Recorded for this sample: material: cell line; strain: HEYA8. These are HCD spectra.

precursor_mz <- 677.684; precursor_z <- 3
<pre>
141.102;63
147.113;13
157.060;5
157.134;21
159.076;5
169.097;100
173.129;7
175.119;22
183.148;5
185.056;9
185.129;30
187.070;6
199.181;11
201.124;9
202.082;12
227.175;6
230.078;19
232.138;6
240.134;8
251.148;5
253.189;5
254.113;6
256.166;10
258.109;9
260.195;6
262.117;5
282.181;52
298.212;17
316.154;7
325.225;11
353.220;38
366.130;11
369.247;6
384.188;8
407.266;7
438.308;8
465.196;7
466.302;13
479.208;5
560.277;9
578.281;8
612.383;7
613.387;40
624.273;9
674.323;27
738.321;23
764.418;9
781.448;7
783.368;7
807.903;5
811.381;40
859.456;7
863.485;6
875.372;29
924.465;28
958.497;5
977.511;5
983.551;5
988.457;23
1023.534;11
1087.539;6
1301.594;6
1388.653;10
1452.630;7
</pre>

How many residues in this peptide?
18 amino acid residues.

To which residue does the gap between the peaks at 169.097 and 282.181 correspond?
That is a gap of 113.084, so it matches leucine or isoleucine (L/I) (residue mass 113.084).

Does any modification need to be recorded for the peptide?
Yes, the peptide has oxidation on M17.

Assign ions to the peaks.
m/z 175.119: y1
m/z 624.273: y5
m/z 738.321: y6
m/z 875.372: y7
m/z 988.457: y8
m/z 1087.539: y9
m/z 1452.630: y12
m/z 783.368: y13^2
m/z 169.097: b2
m/z 282.181: b3
m/z 353.220: b4
m/z 466.302: b5
m/z 781.448: b8
m/z 560.277: y5-CH4SO
m/z 674.323: y6-CH4SO
m/z 811.381: y7-CH4SO
m/z 924.465: y8-CH4SO
m/z 1023.534: y9-CH4SO
m/z 1388.653: y12-CH4SO
m/z 958.497: y17-H2O^2
m/z 141.102: a2
m/z 325.225: a4
m/z 438.308: a5
m/z 157.134: int(AL-CO)
m/z 173.129: int(LS-CO)
m/z 185.129: int(AL)
m/z 199.181: int(LL-CO)
m/z 201.124: int(LS)
m/z 202.082: int(NS)
m/z 227.175: int(LL)
m/z 251.148: int(LH)
m/z 256.166: int(ALA)
m/z 298.212: int(LAL)
m/z 366.130: int(SDY)
m/z 369.247: int(ALAL)
m/z 465.196: int(SDYV)

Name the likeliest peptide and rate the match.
{"PALALLSDYVLHNSNTM(ox)R": "confident, 99%"}

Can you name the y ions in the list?
y1, y5, y6, y7, y8, y9, y12 and y13.